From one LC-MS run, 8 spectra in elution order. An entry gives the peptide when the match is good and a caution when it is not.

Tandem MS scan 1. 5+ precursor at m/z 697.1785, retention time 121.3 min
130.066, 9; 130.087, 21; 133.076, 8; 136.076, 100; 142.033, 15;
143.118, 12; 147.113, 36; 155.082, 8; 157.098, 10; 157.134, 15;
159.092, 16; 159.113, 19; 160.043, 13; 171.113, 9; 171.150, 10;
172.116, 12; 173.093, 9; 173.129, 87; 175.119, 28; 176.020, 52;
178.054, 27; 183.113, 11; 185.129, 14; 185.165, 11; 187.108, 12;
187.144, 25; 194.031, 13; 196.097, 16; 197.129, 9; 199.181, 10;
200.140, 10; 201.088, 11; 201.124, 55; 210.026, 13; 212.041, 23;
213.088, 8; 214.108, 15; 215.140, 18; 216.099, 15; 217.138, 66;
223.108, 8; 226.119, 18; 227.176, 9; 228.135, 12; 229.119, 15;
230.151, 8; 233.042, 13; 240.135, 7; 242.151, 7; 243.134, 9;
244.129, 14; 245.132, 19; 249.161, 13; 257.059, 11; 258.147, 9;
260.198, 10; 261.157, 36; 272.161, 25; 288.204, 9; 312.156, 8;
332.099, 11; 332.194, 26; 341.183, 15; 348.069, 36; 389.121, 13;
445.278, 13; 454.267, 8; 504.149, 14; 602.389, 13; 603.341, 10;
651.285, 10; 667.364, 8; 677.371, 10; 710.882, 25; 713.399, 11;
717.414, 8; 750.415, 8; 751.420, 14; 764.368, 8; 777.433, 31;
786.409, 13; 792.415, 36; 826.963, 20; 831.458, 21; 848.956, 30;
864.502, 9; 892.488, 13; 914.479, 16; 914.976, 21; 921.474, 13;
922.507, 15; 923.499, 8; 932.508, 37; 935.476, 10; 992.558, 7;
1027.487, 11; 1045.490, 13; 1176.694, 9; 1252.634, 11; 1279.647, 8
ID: SLAMTKPDRQLIAQVMLYSQGFRTAEVLANK picked at isotope +2
Confidence in the match: high, 90%
Alternative assignments: none
Modified residues: none
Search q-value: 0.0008
Taxon: Homo sapiens
Stretches of unproven order: S1-L2, M4-A13, G21-V27
Fragment annotation: y1-NH3+ at 130.087, Imm-Y at 136.076, y1+ at 147.113, a2+ at 173.129, b2-H2O+ at 183.113, b2+ at 201.124, y2-NH3+ at 244.129, y2+ at 261.157, b3+ at 272.161, y3+ at 332.194, int(KPD) at 341.183, y4+ at 445.278, y11++ at 603.341, y12++ at 667.364, y13++ at 710.882, b13++ at 713.399, b14++ at 777.433, y14++ at 792.415, b15++ at 826.963, y15++ at 848.956, b16++ at 892.488, y16++ at 914.479, y16++ M+1 at 914.976

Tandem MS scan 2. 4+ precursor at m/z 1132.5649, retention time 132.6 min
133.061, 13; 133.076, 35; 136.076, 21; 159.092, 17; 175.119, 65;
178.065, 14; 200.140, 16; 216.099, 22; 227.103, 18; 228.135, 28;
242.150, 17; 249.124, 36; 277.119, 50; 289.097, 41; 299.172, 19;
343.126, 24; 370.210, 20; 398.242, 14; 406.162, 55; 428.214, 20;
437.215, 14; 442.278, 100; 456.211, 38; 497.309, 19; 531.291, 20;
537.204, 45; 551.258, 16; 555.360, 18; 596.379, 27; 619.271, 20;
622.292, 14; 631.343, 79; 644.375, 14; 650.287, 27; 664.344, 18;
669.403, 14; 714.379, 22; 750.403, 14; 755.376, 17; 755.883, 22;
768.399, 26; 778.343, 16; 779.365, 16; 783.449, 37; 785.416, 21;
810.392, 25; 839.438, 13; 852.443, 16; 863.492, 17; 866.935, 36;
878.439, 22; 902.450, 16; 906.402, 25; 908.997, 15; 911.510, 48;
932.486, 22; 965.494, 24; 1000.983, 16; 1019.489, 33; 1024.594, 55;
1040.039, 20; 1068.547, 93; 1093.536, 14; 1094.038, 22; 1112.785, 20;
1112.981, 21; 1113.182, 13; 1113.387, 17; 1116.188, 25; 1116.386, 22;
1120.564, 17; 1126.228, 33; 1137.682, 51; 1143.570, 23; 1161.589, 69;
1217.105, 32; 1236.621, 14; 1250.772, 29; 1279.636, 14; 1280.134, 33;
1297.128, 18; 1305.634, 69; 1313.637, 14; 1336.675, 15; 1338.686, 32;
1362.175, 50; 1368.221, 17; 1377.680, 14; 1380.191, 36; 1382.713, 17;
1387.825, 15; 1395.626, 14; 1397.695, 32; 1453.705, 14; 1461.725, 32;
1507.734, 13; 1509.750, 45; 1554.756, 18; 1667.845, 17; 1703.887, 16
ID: FEEMIQQIKETGANLAIC[Carbamidomethyl]QWGFDDEANHLLLQNNLPAVR picked at isotope +1
Confidence in the match: very high, 99%
Alternative assignments: none
Modified residues: carbamidomethylation on C18
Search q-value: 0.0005
Taxon: Homo sapiens
Stretches of unproven order: F1-E2, K9-T11, G12-N14, C18-Q19, F22-D23, D24-N27, P36-V38
Fragment annotation: Imm-W at 159.092, y1+ at 175.119, int(NL-CO) at 200.140, int(NL) at 228.135, int(IQ) at 242.150, a2+ at 249.124, b2+ at 277.119, int(C[Carbamidomethyl]Q) at 289.097, int(ANL) at 299.172, int(IQQ) at 370.210, b3+ at 406.162, y4+ at 442.278, b4+ at 537.204, y5+ at 555.360, a5+ at 622.292, b5+ at 650.287, y6+ at 669.403, b6+ at 778.343, y7+ at 783.449, b14++ at 810.392, b15++ at 866.935, b16++ at 902.450, b7+ at 906.402, y16++ at 908.997, y8+ at 911.510, b8+ at 1019.489, y9+ at 1024.594, y18++ at 1040.039, y19++ at 1068.547, b19-H2O++ at 1094.038, y10+ at 1137.682, y20++ at 1161.589, y21-NH3++ at 1217.105, y11+ at 1250.772, y22-NH3++ at 1297.128, y22++ at 1305.634, y23++ at 1362.175, b11+ at 1377.680, y12+ at 1387.825, y24++ at 1397.695

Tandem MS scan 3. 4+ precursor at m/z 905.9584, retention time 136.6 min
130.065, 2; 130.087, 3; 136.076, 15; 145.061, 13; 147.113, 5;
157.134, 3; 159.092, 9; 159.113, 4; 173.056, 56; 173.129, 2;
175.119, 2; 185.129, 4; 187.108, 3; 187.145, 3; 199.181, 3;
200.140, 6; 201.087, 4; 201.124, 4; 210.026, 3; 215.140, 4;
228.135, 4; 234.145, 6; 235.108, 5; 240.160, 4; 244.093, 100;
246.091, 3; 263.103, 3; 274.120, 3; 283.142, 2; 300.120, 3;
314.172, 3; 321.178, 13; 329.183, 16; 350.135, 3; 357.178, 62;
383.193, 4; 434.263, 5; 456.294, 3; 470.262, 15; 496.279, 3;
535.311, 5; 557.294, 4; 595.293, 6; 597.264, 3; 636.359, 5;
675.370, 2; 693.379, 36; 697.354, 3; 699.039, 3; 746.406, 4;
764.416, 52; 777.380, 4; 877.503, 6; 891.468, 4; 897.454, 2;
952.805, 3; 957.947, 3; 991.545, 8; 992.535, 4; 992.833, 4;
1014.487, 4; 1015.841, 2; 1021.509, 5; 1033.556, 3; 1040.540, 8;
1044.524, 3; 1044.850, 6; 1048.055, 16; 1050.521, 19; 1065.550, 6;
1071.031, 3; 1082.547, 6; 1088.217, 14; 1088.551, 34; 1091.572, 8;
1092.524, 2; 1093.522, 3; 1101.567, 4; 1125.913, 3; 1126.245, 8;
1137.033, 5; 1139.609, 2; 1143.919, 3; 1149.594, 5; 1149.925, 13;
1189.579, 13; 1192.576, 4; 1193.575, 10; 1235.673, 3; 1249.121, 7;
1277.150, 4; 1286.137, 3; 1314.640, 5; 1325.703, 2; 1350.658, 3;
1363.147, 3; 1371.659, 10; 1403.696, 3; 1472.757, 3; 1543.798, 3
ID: no peptide assigned

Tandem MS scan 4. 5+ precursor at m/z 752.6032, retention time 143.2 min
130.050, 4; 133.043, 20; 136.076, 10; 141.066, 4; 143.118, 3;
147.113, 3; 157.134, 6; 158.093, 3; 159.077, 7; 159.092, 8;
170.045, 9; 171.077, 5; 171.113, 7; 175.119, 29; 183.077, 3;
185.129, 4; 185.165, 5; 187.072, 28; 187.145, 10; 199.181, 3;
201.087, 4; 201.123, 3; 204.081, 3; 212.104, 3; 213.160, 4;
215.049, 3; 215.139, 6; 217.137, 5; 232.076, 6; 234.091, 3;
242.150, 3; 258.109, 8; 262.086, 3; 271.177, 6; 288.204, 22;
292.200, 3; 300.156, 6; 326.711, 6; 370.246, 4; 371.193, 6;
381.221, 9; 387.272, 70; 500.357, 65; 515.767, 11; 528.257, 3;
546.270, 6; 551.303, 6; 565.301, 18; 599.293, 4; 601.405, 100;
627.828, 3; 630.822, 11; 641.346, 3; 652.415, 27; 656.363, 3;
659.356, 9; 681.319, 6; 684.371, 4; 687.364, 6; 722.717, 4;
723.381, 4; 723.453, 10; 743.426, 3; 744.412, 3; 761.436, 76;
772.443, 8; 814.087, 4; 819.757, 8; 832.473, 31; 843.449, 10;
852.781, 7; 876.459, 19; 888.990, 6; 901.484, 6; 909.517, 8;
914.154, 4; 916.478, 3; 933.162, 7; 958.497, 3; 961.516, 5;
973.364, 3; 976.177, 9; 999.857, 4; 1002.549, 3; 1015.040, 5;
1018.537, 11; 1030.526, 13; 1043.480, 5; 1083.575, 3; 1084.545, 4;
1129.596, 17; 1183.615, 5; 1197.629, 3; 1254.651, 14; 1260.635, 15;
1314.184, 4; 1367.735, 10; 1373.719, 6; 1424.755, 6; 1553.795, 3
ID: LGSC[Carbamidomethyl]KLIEEVMIGEDKLIHFSGVALGEAC[Carbamidomethyl]TIVLR picked at isotope +1
Confidence in the match: very high, 99%
Alternative assignments: none
Modified residues: carbamidomethylation on C4 and carbamidomethylation on C29
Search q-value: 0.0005
Taxon: Homo sapiens
Stretches of unproven order: L1-G2, S3-K5, G13-L17, F20-G22
Fragment annotation: Imm-C(cam) at 133.043, a2+ at 143.118, int(AL-CO) at 157.134, y1-NH3+ at 158.093, int(GE-CO) at 159.077, b2+ at 171.113, y1+ at 175.119, int(EA-H2O) at 183.077, int(AL) at 185.129, int(IV-CO) at 185.165, int(GE) at 187.072, int(TI-CO) at 187.145, int(EA) at 201.087, int(AC[Carbamidomethyl]-CO) at 204.081, int(IV) at 213.160, int(TI) at 215.139, int(AC[Carbamidomethyl]) at 232.076, int(C[Carbamidomethyl]T-CO) at 234.091, int(ALG) at 242.150, int(GEA) at 258.109, int(C[Carbamidomethyl]T) at 262.086, y2-NH3+ at 271.177, y2+ at 288.204, y5-H2O++ at 292.200, int(IGE) at 300.156, y3-NH3+ at 370.246, int(ALGE) at 371.193, y6++ at 381.221, y3+ at 387.272, y4+ at 500.357, b9++ at 515.767, b5-H2O+ at 528.257, b5+ at 546.270, b10++ at 565.301, y5+ at 601.405, b11++ at 630.822, b6-H2O+ at 641.346, b6+ at 659.356, b12++ at 687.364, b19+++ at 722.717, y6-H2O+ at 743.426, y6-NH3+ at 744.412, y6+ at 761.436, b7+ at 772.443, b22+++ at 819.757, y7+ at 832.473, b23+++ at 852.781, b24+++ at 876.459, b8+ at 901.484, b25+++ at 914.154, b26+++ at 933.162, b17++ at 958.497, y8+ at 961.516, b27+++ at 976.177, b28+++ at 999.857, b18++ at 1015.040, y9+ at 1018.537, b9+ at 1030.526, b19++ at 1083.575, b10+ at 1129.596, b11+ at 1260.635, b24++ at 1314.184, b12+ at 1373.719

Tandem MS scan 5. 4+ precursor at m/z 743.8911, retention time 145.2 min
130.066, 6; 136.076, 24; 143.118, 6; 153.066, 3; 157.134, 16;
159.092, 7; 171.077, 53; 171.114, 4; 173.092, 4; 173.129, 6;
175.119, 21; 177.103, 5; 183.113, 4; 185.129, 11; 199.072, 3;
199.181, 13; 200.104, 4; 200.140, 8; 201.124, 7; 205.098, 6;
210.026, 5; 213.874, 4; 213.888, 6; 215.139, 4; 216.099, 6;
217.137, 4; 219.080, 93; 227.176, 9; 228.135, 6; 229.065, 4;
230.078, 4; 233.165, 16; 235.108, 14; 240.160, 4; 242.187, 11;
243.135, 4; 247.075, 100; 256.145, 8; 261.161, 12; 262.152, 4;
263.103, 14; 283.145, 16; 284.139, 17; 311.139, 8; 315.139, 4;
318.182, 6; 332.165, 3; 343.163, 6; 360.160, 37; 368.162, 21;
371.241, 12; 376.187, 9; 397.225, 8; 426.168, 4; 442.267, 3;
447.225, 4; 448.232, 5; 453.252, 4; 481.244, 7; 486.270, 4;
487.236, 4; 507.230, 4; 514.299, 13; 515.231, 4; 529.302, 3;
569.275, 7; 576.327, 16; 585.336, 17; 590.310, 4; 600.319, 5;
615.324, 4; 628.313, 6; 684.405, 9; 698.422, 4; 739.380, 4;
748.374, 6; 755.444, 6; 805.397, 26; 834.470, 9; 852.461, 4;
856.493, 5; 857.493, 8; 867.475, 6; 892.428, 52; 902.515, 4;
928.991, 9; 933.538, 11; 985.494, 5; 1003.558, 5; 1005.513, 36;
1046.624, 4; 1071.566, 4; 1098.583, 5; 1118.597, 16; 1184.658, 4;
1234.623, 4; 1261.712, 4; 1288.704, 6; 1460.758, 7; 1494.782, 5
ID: DMIFYGFLKPWLGDGLLLSGGDKWSR picked at isotope +1
Confidence in the match: very high, 99%
Alternative assignments: none
Modified residues: none
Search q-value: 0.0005
Taxon: Homo sapiens
Stretches of unproven order: D1-M2, Y5-K9, P10-L12, G13-D14, G15-L16, G21-D22
Fragment annotation: Imm-Y at 136.076, int(LG-CO) at 143.118, Imm-W at 159.092, int(LG) at 171.114, int(LS-CO) at 173.129, y1+ at 175.119, int(GF-CO) at 177.103, int(LS-H2O) at 183.113, int(LL-CO) at 199.181, int(LS) at 201.124, int(GF) at 205.098, a2+ at 219.080, int(LL) at 227.176, b2-H2O+ at 229.065, int(GDG) at 230.078, int(IF-CO) at 233.165, int(LK) at 242.187, b2+ at 247.075, int(PW-CO) at 256.145, int(IF) at 261.161, y2+ at 262.152, int(FY-CO) at 283.145, int(PW) at 284.139, int(FY) at 311.139, int(GFL) at 318.182, a3+ at 332.165, int(LGDG) at 343.163, b3+ at 360.160, int(FYG) at 368.162, int(PWL) at 397.225, y3+ at 448.232, int(IFYG) at 481.244, b4+ at 507.230, int(FYGF) at 515.231, int(PWLGD) at 569.275, y4+ at 576.327, precursor-NH3++++ at 739.380, y6+ at 748.374, y7+ at 805.397, y8+ at 892.428, y17++ at 928.991, y9+ at 1005.513, y10+ at 1118.597, y12+ at 1288.704, y14+ at 1460.758

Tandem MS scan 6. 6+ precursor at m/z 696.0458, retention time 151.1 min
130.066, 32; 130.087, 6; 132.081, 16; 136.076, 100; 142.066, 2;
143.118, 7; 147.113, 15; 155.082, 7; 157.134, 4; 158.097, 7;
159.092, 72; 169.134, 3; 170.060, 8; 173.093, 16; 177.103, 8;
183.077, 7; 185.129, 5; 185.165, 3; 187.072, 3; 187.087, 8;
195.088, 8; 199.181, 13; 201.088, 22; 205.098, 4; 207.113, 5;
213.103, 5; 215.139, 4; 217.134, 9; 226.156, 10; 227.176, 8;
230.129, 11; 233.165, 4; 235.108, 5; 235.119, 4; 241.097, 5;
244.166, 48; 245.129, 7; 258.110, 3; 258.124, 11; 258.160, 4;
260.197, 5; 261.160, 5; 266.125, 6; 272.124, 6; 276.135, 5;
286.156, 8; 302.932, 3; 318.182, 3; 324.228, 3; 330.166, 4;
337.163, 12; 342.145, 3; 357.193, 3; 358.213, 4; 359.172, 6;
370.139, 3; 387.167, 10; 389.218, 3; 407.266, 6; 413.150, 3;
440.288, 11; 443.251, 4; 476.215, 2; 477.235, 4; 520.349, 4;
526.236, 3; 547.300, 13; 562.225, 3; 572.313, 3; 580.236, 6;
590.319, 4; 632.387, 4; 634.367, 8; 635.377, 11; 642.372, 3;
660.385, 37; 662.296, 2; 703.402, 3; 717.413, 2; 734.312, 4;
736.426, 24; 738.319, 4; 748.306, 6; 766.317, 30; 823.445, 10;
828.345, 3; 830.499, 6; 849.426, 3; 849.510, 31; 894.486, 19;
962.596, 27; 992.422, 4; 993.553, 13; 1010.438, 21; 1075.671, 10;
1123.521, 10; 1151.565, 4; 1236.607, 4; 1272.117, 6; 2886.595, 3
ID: GHAAPILYAVWAEAGFLAEAELLNLRKISSDLDGHPVPK picked at isotope +2
Confidence in the match: high, 85%
Alternative assignments: none
Modified residues: none
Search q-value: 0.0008
Taxon: Homo sapiens
Stretches of unproven order: G1-H2, P5-I6, A12-I28, S29-D33, G34-H35, P36-V37
Fragment annotation: y1-NH3+ at 130.087, Imm-Y at 136.076, y1+ at 147.113, Imm-W at 159.092, b2+ at 195.088, y2-H2O+ at 226.156, y2+ at 244.166, int(EAG) at 258.110, b3+ at 266.125, int(AEA) at 272.124, int(AGF) at 276.135, int(GFL) at 318.182, int(PIL) at 324.228, b4+ at 337.163, int(AVW) at 357.193, int(WAE) at 387.167, int(AGFL) at 389.218, y4+ at 440.288, b6+ at 547.300, b11++ at 590.319, a7+ at 632.387, y6+ at 634.367, y6+ M+1 at 635.377, b7-H2O+ at 642.372, b7+ at 660.385, b8+ at 823.445, b9+ at 894.486, b10+ at 993.553, y11+ at 1151.565

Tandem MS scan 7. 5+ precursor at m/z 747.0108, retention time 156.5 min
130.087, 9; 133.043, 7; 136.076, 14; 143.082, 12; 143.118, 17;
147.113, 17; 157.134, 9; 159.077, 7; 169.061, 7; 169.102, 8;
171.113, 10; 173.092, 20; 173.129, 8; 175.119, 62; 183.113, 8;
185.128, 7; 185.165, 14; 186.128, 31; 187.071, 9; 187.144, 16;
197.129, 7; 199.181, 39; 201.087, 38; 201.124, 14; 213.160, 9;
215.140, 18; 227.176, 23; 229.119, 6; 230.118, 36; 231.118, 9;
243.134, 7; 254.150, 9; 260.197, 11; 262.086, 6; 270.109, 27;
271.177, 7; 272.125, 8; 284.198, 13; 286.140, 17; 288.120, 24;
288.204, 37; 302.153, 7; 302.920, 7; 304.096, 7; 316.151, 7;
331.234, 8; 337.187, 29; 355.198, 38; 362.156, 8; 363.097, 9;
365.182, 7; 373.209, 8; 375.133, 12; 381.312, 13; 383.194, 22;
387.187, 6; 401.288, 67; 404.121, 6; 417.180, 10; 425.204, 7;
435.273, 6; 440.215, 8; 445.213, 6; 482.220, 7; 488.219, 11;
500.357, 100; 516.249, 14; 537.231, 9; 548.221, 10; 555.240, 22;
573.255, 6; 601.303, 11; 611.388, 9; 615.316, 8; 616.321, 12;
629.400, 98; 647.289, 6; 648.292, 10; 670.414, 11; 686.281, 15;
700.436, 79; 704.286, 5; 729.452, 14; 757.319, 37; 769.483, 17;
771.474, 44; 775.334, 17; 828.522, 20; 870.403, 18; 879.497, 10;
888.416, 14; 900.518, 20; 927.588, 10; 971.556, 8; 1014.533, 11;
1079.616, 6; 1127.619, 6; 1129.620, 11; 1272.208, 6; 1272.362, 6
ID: EGTIGDMAILGITESFQVKRQVLLSAAEAAEVILR picked at isotope +2
Confidence in the match: low, 40%
Alternative assignments: EGTIGDMAILGITESFQVKRQ[Deamidated]VLLSAAEAAEVILR picked at isotope +1 (very low, 25%); EGTIGDMAILGITESFQ[Deamidated]VKRQVLLSAAEAAEVILR picked at isotope +1 (very low, 25%)
Deamidation and a 13C precursor both add about 1 Da.
Taxon: Homo sapiens
Fragment annotation, assuming the first: int(AA) at 143.082, int(IG-CO) at 143.118, int(AI-CO) at 157.134, a2+ at 159.077, b2-H2O+ at 169.061, int(IG) at 171.113, int(AE-CO) at 173.092, int(LS-CO) at 173.129, y1+ at 175.119, int(LS-H2O) at 183.113, int(AI) at 185.128, int(VL-CO) at 185.165, b2+ at 187.071, int(TI-CO) at 187.144, int(TI-H2O) at 197.129, int(IL-CO) at 199.181, int(AE) at 201.087, int(LS) at 201.124, int(VL) at 213.160, int(TI) at 215.140, int(IL) at 227.176, int(EV) at 229.119, b3-H2O+ at 270.109, y2-NH3+ at 271.177, int(AAE) at 272.125, int(ILG) at 284.198, int(IGD) at 286.140, b3+ at 288.120, y2+ at 288.204, int(GDM) at 304.096, int(GDMA) at 375.133, b4-H2O+ at 383.194, int(TIGD) at 387.187, y3+ at 401.288, int(IGDM) at 417.180, b5-H2O+ at 440.215, y4+ at 500.357, b6-H2O+ at 555.240, b6+ at 573.255, y5-H2O+ at 611.388, y5+ at 629.400, b7-H2O+ at 686.281, y6+ at 700.436, b8-H2O+ at 757.319, y7+ at 771.474, b8+ at 775.334, b9-H2O+ at 870.403, b9+ at 888.416, y8+ at 900.518, y9+ at 971.556, y11+ at 1129.620

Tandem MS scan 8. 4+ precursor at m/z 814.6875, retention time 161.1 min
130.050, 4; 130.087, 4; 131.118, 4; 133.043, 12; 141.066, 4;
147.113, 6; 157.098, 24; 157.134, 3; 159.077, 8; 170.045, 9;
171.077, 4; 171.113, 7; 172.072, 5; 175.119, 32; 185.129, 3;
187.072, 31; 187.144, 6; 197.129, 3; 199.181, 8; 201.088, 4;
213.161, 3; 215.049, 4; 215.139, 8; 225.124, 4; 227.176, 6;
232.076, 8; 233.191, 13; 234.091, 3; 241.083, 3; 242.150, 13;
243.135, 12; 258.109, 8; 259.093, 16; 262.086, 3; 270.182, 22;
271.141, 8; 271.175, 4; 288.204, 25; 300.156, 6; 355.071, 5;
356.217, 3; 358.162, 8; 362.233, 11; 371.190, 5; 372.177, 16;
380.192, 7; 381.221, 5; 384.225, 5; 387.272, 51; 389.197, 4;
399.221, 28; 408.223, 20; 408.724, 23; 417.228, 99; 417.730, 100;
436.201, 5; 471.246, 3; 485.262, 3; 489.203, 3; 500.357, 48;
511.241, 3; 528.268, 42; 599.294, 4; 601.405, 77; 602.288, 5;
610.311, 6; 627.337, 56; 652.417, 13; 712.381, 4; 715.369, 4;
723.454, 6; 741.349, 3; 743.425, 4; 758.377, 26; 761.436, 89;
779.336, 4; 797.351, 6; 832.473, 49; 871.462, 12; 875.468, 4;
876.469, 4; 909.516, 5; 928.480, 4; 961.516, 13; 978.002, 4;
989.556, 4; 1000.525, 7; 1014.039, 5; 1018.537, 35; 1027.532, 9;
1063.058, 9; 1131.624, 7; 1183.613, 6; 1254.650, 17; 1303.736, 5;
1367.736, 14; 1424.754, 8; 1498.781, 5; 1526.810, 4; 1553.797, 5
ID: [Carbamyl]-LIEEVMIGEDKLIHFSGVALGEAC[Carbamidomethyl]TIVLR
Confidence in the match: high, 90%
Alternative assignments: none
Modified residues: carbamylation on the N-terminus and carbamidomethylation on C24
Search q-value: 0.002
Taxon: Homo sapiens
Stretches of unproven order: E9-I13, H14-G17
Fragment annotation: Imm-C(cam) at 133.043, b1+ at 157.098, int(AL-CO) at 157.134, int(GE-CO) at 159.077, int(IG) at 171.113, y1+ at 175.119, int(AL) at 185.129, int(GE) at 187.072, int(TI-CO) at 187.144, int(TI-H2O) at 197.129, int(LI-CO) at 199.181, int(EA) at 201.088, int(IV) at 213.161, int(TI) at 215.139, int(IE-H2O) at 225.124, int(LI) at 227.176, int(AC[Carbamidomethyl]) at 232.076, int(C[Carbamidomethyl]T-CO) at 234.091, int(EE-H2O) at 241.083, int(ALG) at 242.150, int(IE) at 243.135, int(GEA) at 258.109, int(EE) at 259.093, int(C[Carbamidomethyl]T) at 262.086, b2+ at 270.182, y2-NH3+ at 271.175, y2+ at 288.204, int(IGE) at 300.156, int(EEV) at 358.162, int(ALGE) at 371.190, int(IEE) at 372.177, y6++ at 381.221, y3+ at 387.272, b3+ at 399.221, y7-NH3++ at 408.223, int(IEEV) at 471.246, int(EEVM) at 489.203, y4+ at 500.357, b4+ at 528.268, y5+ at 601.405, b5+ at 627.337, y6-H2O+ at 743.425, b6+ at 758.377, y6+ at 761.436, y7+ at 832.473, b7+ at 871.462, b8+ at 928.480, y8+ at 961.516, b17++ at 978.002, y9-H2O+ at 1000.525, y9+ at 1018.537, b18++ at 1027.532, b19++ at 1063.058, y10+ at 1131.624, b13+ at 1526.810

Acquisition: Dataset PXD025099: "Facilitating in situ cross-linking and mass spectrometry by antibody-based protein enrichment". Sample organism: Homo sapiens. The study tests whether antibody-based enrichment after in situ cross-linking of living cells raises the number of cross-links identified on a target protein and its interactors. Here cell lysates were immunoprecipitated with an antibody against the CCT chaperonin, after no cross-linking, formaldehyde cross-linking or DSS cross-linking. Recorded for this sample: material: cells; treatment: in situ cross-linking with DSS; extract: anti-CCT antibody immunoprecipitation. The sample was digested using trypsin. The peptide ions were fragmented by HCD; the mass spectrometer was Q Exactive HF.